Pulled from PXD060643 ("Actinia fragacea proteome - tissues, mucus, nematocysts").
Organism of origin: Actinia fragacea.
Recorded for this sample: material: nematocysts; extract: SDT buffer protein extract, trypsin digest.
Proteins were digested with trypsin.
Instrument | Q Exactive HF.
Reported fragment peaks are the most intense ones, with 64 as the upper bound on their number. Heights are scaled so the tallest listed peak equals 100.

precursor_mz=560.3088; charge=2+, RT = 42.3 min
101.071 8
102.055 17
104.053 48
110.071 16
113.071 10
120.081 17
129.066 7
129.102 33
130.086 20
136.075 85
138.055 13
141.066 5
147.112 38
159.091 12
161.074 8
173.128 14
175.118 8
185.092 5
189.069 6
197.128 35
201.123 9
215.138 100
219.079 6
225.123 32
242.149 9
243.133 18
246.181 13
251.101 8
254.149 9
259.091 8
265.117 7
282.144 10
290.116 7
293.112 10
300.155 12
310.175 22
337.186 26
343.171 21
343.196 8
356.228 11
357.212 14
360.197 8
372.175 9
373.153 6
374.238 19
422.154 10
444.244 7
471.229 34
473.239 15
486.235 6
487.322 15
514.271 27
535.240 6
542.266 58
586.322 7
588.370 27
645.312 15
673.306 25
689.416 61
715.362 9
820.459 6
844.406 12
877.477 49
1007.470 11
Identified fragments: 147.112 [y1], 246.181 [y2], 374.238 [y3], 487.322 [y4], 588.370 [y5], 689.416 [y6], 820.459 [y7], 877.477 [y8], 243.133 [b2], 300.155 [b3], 129.102 [y1-H2O], 130.086 [y1-NH3], 356.228 [y3-H2O], 357.212 [y3-NH3], 225.123 [b2-H2O], 282.144 [b3-H2O], 102.055 [a1], 215.138 [a2], 161.074 [internal GM-CO], 189.069 [internal GM], 242.149 [internal IQ], 290.116 [internal GMT], 343.196 [internal TIQ], 444.244 [internal TTIQ], 101.071 [Q immonium], 104.053 [M immonium]
Suggested sequence: ELGMTTIQVK
Chance of being right: 99%
Monoisotopic mass: 1118.6005 Da
Error: +2.2 ppm
Source protein: Bifunctional epoxide hydrolase 2-like (LOC116301187, A0A6P8IH33)
Neutral mass: 1118.603 Da